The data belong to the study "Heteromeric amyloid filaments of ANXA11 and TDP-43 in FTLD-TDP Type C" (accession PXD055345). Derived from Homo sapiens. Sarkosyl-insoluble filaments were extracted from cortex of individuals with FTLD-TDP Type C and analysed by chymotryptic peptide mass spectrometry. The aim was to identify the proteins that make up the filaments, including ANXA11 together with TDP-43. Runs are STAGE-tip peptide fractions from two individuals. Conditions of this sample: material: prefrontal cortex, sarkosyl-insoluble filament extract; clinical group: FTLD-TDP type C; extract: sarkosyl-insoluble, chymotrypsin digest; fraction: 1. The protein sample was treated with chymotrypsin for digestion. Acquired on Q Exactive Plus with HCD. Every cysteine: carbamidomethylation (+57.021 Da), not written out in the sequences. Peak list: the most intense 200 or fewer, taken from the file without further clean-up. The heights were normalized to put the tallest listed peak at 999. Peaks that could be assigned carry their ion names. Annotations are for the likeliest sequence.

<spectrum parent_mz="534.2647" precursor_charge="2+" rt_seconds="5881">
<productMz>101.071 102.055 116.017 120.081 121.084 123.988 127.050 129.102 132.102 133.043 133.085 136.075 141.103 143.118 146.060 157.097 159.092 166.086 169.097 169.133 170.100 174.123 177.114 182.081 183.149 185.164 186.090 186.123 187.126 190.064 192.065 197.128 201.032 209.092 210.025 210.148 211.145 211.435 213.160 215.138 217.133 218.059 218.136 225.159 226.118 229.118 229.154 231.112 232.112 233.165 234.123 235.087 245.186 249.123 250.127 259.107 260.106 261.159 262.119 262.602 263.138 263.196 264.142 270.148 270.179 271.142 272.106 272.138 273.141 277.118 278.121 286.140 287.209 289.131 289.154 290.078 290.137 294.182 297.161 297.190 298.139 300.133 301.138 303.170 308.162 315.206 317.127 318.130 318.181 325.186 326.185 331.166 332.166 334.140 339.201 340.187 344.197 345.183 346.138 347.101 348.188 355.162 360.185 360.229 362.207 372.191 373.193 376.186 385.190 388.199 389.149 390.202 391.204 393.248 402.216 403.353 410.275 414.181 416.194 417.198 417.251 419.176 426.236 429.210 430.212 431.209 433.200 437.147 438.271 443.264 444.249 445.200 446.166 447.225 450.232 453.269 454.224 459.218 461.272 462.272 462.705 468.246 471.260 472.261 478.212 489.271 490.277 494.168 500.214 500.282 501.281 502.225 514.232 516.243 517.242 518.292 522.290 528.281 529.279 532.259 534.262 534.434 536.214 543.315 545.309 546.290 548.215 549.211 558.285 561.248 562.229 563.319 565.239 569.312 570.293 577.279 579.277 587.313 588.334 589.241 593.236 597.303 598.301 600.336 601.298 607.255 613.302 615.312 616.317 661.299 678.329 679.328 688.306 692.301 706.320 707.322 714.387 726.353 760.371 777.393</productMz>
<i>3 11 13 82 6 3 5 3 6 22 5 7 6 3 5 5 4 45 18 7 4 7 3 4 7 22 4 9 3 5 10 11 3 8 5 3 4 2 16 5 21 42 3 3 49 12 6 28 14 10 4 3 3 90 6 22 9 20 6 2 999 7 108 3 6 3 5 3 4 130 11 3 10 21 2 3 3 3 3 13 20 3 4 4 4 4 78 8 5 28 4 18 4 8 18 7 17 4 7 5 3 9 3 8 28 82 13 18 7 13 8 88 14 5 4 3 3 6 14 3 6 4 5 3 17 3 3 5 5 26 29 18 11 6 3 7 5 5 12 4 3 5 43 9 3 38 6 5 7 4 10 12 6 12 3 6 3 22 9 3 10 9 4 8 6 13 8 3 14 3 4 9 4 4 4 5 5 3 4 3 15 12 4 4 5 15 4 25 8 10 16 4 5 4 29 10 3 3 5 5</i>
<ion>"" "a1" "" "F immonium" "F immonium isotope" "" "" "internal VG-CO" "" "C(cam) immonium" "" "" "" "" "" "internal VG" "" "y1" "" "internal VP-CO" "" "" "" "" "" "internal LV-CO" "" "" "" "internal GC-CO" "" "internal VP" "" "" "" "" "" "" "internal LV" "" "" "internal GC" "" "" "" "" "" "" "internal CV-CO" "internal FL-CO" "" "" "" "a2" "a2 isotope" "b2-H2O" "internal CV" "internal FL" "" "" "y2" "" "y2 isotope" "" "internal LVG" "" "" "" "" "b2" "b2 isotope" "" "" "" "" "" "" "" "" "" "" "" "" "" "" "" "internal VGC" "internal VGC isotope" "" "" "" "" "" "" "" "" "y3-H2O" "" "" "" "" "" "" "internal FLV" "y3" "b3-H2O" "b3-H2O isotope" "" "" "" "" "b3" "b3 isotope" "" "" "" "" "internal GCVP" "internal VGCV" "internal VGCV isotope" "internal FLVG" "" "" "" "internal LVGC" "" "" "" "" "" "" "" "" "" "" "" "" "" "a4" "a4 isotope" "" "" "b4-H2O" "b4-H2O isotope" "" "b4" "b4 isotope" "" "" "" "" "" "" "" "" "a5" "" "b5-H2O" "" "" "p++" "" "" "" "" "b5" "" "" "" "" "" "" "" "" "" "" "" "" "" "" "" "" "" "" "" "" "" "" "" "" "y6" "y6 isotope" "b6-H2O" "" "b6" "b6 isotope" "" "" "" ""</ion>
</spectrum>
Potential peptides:
1. EFLVGCVPF, near certain
Mods: only the fixed ones; Elemental formula: C51H74N10O13S; Precursor neutral mass: 1066.515 Da; Order not shown by the fragments: E1-F2